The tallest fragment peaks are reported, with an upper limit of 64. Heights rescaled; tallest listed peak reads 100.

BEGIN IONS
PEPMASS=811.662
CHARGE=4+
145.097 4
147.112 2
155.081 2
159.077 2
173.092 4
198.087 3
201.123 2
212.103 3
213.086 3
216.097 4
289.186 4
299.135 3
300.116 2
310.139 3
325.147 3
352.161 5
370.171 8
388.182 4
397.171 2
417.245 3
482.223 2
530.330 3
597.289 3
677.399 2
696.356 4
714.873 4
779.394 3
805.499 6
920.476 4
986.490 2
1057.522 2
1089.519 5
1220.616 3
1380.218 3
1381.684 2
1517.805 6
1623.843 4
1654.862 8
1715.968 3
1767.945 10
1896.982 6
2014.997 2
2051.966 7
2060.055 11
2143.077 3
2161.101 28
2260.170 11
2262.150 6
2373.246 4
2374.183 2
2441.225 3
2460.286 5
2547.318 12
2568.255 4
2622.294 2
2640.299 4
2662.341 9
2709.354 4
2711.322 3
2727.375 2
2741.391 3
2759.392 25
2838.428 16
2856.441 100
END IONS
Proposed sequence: ATGGTPPDSSLVTYELHSRPEQDKFLQAAK
Match probability: 0.99
Formula: C142H223N39O48
Fragment assignments: 145.097 = y3++, 147.112 = y1, 155.081 = b2-H2O, 159.077 = internal-TG, 173.092 = b2, 198.087 = internal-TGG-H2O, 201.123 = y2-NH3, 212.103 = b3-H2O, 213.086 = internal-PD, 216.097 = internal-TGG, 289.186 = y3, 310.139 = internal-PPD, 370.171 = b5-H2O, 388.182 = b5, 397.171 = internal-PPDS, 417.245 = y4, 530.330 = y5, 597.289 = internal-PPDSSL, 677.399 = y6, 805.499 = y7, 920.476 = y24+++, 1089.519 = b21-H2O++, 1517.805 = y13, 1654.862 = y14, 1767.945 = y15, 1896.982 = y16, 2060.055 = y17, 2143.077 = y18-H2O, 2161.101 = y18, 2260.170 = y19, 2373.246 = y20, 2460.286 = y21, 2547.318 = y22, 2662.341 = y23, 2741.391 = y24-H2O, 2759.392 = y24, 2838.428 = y25-H2O, 2856.441 = y25

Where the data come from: The sample derives from Cricetulus griseus. The peptides come from proteins digested with trypsin. Spectrometer: Q Exactive HF. Processing: isotope clusters collapsed and converted to charge 1; other peaks left as measured.